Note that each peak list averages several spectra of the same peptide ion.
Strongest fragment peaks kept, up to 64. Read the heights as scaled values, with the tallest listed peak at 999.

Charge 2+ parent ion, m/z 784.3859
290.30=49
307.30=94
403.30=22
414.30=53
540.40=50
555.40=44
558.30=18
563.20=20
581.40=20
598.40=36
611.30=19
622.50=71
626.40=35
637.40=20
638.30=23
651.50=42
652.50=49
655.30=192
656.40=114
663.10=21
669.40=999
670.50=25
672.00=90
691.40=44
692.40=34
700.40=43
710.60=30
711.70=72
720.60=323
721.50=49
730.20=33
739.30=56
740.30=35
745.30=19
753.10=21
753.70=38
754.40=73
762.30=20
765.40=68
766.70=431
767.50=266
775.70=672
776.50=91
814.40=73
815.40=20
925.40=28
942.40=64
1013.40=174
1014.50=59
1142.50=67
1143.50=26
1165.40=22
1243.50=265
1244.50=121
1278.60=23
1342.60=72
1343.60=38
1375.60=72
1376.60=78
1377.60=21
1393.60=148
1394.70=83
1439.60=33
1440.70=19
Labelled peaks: y3 (403.30); y4 (540.40); y5 (700.40); y6 (814.40); y7 (942.40); y8 (1013.40); y9 (1142.50); y10 (1243.50); y11 (1342.60); y11(2+) (672.00); y12 (1439.60); y12(2+) (720.60); b5 (555.40); b6 (626.40); b7 (754.40); b10 (1165.40); b11 (1278.60); b12 (1393.60); y7-17 (925.40); b3-18 (307.30); b12-18 (1375.60); b12-17 (1376.60); a6 (598.40); p-18(2+) (775.70); y6 isotope (815.40); y8 isotope (1014.50); y9 isotope (1143.50); y10 isotope (1244.50); y11 isotope (1343.60); b12-17 isotope (1377.60); b12 isotope (1394.70); y12 isotope (1440.70)
What it could be:
1. KPVTEAQNC[Carbamidomethyl]HLDR 0.99
Modified residues: carbamidomethylation on C9
Calculated mass: 1566.7573 Da
Explained intensity: 50%
Bond coverage: 12 of 12

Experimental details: Sample: Rattus norvegicus. Fragmentation type: CID. Expect fragment mass errors of up to 0.5 m/z.